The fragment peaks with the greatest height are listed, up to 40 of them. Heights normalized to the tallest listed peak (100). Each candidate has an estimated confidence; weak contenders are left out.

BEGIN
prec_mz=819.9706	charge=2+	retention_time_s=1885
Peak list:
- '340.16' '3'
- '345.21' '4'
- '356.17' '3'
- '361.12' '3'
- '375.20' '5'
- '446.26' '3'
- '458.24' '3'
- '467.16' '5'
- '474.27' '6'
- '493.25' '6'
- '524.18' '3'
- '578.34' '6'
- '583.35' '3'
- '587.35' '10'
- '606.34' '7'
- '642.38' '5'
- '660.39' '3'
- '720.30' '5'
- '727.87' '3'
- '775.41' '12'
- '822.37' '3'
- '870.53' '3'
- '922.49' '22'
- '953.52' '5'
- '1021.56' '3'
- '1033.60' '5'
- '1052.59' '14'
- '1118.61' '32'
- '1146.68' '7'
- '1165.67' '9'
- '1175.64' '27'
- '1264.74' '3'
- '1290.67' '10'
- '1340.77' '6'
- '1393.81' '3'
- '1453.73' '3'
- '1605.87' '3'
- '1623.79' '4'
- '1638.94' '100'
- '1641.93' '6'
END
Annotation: {"375.20": "y3", "474.27": "y4", "493.25": "b4", "578.34": "a5", "587.35": "y5", "606.34": "b5", "642.38": "y11++", "870.53": "y8", "953.52": "b8", "1033.60": "y9", "1052.59": "b9", "1146.68": "y10", "1165.67": "b10", "1264.74": "b11", "1638.94": "prec"}
Best hit: (cam)-GLQHLYALVLVNNK
Assignment confidence: 0.45
Other contenders: GLQH(cam)LYALVLVNNK (0.25); other (0.30)
The fragments leave the site open.

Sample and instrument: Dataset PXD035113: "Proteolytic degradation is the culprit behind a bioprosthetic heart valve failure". The sample material stems from Homo sapiens. The peptides come from proteins digested with trypsin. The data come from maXis.